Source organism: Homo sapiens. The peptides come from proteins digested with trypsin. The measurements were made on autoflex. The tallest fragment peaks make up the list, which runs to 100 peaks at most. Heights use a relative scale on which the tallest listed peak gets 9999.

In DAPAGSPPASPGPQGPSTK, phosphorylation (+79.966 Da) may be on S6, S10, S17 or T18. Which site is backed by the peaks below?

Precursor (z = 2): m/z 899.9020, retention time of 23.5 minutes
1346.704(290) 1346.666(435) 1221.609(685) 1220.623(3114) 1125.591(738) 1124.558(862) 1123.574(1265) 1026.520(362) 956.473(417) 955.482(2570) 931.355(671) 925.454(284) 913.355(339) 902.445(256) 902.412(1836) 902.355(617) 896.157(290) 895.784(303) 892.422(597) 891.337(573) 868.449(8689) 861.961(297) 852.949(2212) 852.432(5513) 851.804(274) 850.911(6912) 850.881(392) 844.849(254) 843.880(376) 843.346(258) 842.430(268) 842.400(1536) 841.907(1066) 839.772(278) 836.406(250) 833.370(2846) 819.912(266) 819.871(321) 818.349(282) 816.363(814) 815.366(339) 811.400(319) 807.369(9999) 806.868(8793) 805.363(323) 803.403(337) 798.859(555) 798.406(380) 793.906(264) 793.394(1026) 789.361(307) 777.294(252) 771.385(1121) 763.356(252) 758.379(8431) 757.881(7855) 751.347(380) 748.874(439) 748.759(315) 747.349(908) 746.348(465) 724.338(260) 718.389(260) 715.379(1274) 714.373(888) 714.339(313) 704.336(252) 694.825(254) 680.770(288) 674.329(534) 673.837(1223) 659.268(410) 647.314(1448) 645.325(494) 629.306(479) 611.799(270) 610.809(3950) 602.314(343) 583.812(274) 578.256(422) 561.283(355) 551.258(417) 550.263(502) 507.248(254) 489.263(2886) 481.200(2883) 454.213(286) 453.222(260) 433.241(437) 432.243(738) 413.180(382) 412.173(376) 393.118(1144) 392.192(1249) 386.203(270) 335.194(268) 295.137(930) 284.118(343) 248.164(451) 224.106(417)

A fit to y13++ at 610.809, y10 at 955.482 and y13 at 1220.623 is obtained with S6 and not with S10. There is a fit between y13++ at 610.809, y9 at 868.449 and y13 at 1220.623 and S6, and none between y13++ at 610.809, y9 at 868.449 and y13 at 1220.623 and S17. Evidence: y13++ at 610.809, y9 at 868.449 and y13 at 1220.623. Fits S6. Does not fit T18. site: S6 | peptide: DAPAGS[Phospho]PPASPGPQGPSTK.

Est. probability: 99%
Marked peaks:
  807.369 y17++ M+1
  806.868 y17++
  868.449 y9
  758.379 y17-H3PO4++ M+1
  757.881 y17-H3PO4++
  850.911 precursor-H3PO4++
  610.809 y13++
  1220.623 y13
  489.263 y5
  481.200 b6-H3PO4
  833.370 b10-H3PO4
  955.482 y10
  842.400 y18++
  1123.574 y12
  673.837 y15-H3PO4++
  393.118 PAGS[Phospho] internal
  771.385 y8
  793.394 y18-H3PO4++
  714.373 y7
  432.243 y4
  931.355 b10
  645.325 y14-H3PO4++
  746.348 b9-H3PO4
  248.164 y2
  1346.666 y15-H3PO4
  578.256 b7-H3PO4
  1026.520 y11
  602.314 y13-NH3++
  913.355 b10-H2O
  335.194 y3